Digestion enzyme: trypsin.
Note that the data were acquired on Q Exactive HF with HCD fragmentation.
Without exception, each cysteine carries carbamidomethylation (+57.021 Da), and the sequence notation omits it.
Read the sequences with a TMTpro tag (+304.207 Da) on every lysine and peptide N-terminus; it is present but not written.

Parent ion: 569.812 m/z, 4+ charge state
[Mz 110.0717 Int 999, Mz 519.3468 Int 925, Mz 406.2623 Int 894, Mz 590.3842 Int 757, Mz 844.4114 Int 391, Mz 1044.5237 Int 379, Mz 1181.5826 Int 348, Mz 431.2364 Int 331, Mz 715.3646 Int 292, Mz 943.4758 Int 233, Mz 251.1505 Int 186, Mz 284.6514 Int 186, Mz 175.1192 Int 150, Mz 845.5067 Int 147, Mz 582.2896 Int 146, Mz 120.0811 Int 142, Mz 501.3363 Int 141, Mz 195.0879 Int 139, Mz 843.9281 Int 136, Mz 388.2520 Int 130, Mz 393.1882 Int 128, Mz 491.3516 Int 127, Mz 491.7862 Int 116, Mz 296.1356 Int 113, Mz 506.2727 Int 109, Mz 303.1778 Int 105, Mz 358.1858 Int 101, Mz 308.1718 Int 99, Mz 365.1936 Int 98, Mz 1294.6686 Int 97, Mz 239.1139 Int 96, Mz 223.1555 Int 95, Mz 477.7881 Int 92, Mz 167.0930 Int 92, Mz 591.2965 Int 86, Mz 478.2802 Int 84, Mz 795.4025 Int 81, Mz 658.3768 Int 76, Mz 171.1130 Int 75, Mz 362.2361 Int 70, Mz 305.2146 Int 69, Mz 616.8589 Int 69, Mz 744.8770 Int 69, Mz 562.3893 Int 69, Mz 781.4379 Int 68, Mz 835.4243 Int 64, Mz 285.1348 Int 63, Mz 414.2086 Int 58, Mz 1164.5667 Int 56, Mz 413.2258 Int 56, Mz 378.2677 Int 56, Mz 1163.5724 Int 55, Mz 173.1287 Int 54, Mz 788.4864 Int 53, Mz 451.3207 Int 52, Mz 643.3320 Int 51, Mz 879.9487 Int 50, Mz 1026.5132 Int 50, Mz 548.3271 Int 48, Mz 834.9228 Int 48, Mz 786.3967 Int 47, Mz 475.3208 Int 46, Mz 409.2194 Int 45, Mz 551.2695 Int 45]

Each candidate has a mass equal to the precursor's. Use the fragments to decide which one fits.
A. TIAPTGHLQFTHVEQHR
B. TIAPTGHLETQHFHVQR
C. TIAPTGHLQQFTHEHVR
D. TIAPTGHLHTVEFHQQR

D, that is, TIAPTGHLHTVEFHQQR.

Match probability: 0.99
Peak identities: 110.07 -> immonium H | 120.08 -> immonium F | 167.09 -> internal GH-CO | 175.12 -> y1 | 195.09 -> internal GH | 223.16 -> internal HL-CO | 239.11 -> internal HT | 251.15 -> internal HL | 284.65 -> y4++ | 285.13 -> internal FH | 296.14 -> internal TGH | 303.18 -> y2 | 305.21 -> intact tag | 308.17 -> internal GHL | 358.19 -> y5++ | 378.27 -> a1 | 393.19 -> internal PTGH | 406.26 -> b1 | 409.22 -> internal TGHL | 413.23 -> y3-H2O | 414.21 -> y3-NH3 | 431.24 -> y3 | 478.28 -> b11+++ | 491.35 -> a2 | 491.79 -> b7++ | 501.34 -> b2-H2O | 506.27 -> internal PTGHL | 519.35 -> b2 | 548.33 -> b8++ | 551.27 -> y4-NH3 | 562.39 -> a3 | 582.29 -> y9-H2O++ | 590.38 -> b3 | 591.30 -> y9++ | 616.86 -> b9++ | 643.33 -> internal PTGHLH | 658.38 -> b10-H2O++ | 715.36 -> y5 | 744.88 -> y12++ | 781.44 -> b12++ | 786.40 -> y13-H2O++ | 788.49 -> b5 | 795.40 -> y13++ | 834.92 -> y14-H2O++ | 835.42 -> y14-H2O++ iso1 | 843.93 -> y14++ | 844.41 -> y6 | 845.51 -> b6 | 943.48 -> y7 | 1026.51 -> y8-H2O | 1044.52 -> y8 | 1163.57 -> y9-H2O | 1164.57 -> y9-NH3 | 1181.58 -> y9 | 1294.67 -> y10